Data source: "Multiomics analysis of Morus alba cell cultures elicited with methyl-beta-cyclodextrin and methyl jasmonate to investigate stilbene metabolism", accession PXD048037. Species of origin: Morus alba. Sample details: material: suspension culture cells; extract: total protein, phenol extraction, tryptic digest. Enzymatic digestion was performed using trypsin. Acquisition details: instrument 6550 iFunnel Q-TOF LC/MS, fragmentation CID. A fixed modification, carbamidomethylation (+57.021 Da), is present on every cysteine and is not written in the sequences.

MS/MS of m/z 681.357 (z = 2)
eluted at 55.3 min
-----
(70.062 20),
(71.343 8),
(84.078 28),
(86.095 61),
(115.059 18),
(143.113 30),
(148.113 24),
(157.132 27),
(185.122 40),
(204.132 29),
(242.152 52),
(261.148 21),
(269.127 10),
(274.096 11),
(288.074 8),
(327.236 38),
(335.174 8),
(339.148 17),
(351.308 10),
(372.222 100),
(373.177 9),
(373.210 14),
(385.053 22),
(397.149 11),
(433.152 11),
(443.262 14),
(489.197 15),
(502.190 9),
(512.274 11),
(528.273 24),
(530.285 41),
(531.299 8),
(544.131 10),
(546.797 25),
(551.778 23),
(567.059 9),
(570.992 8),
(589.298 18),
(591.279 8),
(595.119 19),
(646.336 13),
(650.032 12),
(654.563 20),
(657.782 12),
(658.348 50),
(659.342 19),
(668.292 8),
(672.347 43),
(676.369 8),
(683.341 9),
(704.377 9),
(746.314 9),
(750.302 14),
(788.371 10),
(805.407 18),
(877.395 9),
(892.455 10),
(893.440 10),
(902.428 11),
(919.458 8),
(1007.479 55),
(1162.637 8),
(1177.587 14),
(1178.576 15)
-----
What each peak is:
immonium P 70.062
immonium L/I 86.095
a2+ 157.132
y2+ 204.132
b3+ 242.152
y4+ 372.222
y5+ 443.262
y6-H2O+ 512.274
y6+ 530.285
y12-H2O++ 551.778
y13++ 589.298
y8+ 658.348
prec-H2O++ 672.347
y9+ 805.407
y10+ 892.455
b10-NH3+ 902.428
b10+ 919.458
y11+ 1007.479
y13+ 1177.587
Peptide matches:
* AIGIN[+0.9840]SFGASAPAGK - 98%
Formula: C60H96N16O20
Calculated mass: 1360.6987 Da
Protein match: transketolase (L484_025582, W9RGS5)
Residues: 712-726
Stretches of unproven order: A1-I2, G8-A9, P12-A13, G14-K15